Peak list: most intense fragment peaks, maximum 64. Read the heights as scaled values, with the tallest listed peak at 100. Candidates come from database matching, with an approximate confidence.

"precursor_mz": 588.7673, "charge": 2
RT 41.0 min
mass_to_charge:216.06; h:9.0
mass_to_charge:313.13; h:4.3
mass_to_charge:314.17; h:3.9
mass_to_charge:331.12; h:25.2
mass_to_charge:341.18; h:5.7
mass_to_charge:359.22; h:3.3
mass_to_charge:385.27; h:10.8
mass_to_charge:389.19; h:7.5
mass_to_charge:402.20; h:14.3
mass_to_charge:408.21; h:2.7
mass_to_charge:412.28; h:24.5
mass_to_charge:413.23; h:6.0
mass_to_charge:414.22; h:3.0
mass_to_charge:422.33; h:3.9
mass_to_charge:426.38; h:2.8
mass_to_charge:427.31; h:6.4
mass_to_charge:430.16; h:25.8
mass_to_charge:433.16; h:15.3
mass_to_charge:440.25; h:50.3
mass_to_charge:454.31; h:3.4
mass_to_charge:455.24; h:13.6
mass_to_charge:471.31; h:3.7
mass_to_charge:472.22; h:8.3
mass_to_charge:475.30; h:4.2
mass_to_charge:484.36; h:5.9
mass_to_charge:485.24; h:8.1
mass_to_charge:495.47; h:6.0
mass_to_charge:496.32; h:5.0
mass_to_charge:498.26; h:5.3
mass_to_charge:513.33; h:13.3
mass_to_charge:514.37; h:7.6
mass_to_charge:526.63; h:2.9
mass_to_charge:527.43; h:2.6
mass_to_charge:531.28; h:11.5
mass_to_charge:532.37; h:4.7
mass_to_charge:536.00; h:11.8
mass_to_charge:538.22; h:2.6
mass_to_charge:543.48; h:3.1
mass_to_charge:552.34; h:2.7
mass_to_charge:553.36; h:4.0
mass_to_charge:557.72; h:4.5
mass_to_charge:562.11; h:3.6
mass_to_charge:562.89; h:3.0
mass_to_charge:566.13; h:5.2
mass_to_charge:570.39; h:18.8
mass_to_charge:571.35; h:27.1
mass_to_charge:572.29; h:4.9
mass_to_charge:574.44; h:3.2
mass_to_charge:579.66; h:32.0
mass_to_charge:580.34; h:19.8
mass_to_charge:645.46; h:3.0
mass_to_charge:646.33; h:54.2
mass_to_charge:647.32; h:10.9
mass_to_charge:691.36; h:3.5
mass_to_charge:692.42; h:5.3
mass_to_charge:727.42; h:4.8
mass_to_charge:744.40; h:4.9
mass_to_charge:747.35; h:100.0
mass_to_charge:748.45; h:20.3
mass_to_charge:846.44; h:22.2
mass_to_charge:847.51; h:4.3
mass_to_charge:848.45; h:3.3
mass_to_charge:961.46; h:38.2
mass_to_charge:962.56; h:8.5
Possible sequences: {"TNDVTGGVNHY": "99%"}
Modified residues: none | Molecular formula: C49H73N15O19 | Monoisotopic mass: 1175.5207 Da | Share of listed intensity explained: 60% | Bond coverage: 6 of 10 | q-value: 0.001 | Observed mass: 1175.520 Da | Order not fixed by the main ion series: G6-V8, N9-Y11
Fragment ions:
mass_to_charge:216.06; h:9.0; ann:b2
mass_to_charge:313.13; h:4.3; ann:b3-18
mass_to_charge:314.17; h:3.9; ann:unassigned
mass_to_charge:331.12; h:25.2; ann:b3
mass_to_charge:341.18; h:5.7; ann:unassigned
mass_to_charge:359.22; h:3.3; ann:unassigned
mass_to_charge:385.27; h:10.8; ann:unassigned
mass_to_charge:389.19; h:7.5; ann:unassigned
mass_to_charge:402.20; h:14.3; ann:a4
mass_to_charge:408.21; h:2.7; ann:unassigned
mass_to_charge:412.28; h:24.5; ann:b4-18
mass_to_charge:413.23; h:6.0; ann:unassigned
mass_to_charge:414.22; h:3.0; ann:unassigned
mass_to_charge:422.33; h:3.9; ann:unassigned
mass_to_charge:426.38; h:2.8; ann:unassigned
mass_to_charge:427.31; h:6.4; ann:unassigned
mass_to_charge:430.16; h:25.8; ann:b4
mass_to_charge:433.16; h:15.3; ann:y3
mass_to_charge:440.25; h:50.3; ann:unassigned
mass_to_charge:454.31; h:3.4; ann:unassigned
mass_to_charge:455.24; h:13.6; ann:unassigned
mass_to_charge:471.31; h:3.7; ann:unassigned
mass_to_charge:472.22; h:8.3; ann:y9-18^2
mass_to_charge:475.30; h:4.2; ann:unassigned
mass_to_charge:484.36; h:5.9; ann:unassigned
mass_to_charge:485.24; h:8.1; ann:unassigned
mass_to_charge:495.47; h:6.0; ann:unassigned
mass_to_charge:496.32; h:5.0; ann:unassigned
mass_to_charge:498.26; h:5.3; ann:unassigned
mass_to_charge:513.33; h:13.3; ann:b5-18
mass_to_charge:514.37; h:7.6; ann:unassigned
mass_to_charge:526.63; h:2.9; ann:unassigned
mass_to_charge:527.43; h:2.6; ann:unassigned
mass_to_charge:531.28; h:11.5; ann:b5
mass_to_charge:532.37; h:4.7; ann:unassigned
mass_to_charge:536.00; h:11.8; ann:unassigned
mass_to_charge:538.22; h:2.6; ann:y10^2
mass_to_charge:543.48; h:3.1; ann:unassigned
mass_to_charge:552.34; h:2.7; ann:unassigned
mass_to_charge:553.36; h:4.0; ann:unassigned
mass_to_charge:557.72; h:4.5; ann:unassigned
mass_to_charge:562.11; h:3.6; ann:unassigned
mass_to_charge:562.89; h:3.0; ann:unassigned
mass_to_charge:566.13; h:5.2; ann:unassigned
mass_to_charge:570.39; h:18.8; ann:unassigned
mass_to_charge:571.35; h:27.1; ann:unassigned
mass_to_charge:572.29; h:4.9; ann:unassigned
mass_to_charge:574.44; h:3.2; ann:unassigned
mass_to_charge:579.66; h:32.0; ann:p-18^2
mass_to_charge:580.34; h:19.8; ann:unassigned
mass_to_charge:645.46; h:3.0; ann:unassigned
mass_to_charge:646.33; h:54.2; ann:y6
mass_to_charge:647.32; h:10.9; ann:y6 13C
mass_to_charge:691.36; h:3.5; ann:unassigned
mass_to_charge:692.42; h:5.3; ann:unassigned
mass_to_charge:727.42; h:4.8; ann:b8-17
mass_to_charge:744.40; h:4.9; ann:b8
mass_to_charge:747.35; h:100.0; ann:y7
mass_to_charge:748.45; h:20.3; ann:y7 13C
mass_to_charge:846.44; h:22.2; ann:y8
mass_to_charge:847.51; h:4.3; ann:y8 13C
mass_to_charge:848.45; h:3.3; ann:unassigned
mass_to_charge:961.46; h:38.2; ann:y9
mass_to_charge:962.56; h:8.5; ann:y9 13C

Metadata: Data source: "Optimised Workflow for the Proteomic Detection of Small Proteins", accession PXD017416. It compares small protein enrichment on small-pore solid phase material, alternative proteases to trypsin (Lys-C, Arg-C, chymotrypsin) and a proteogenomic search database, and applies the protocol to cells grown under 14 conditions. Conditions of this sample: organism: Bacillus subtilis; strain: 168 trp+; material: cells; extract: Arg-C digest; method: LTQ Orbitrap Elite, CID. Enzyme used for proteolysis: trypsin. Fragmentation was done with CID. MS2 resolution: low (0.5 m/z tolerance).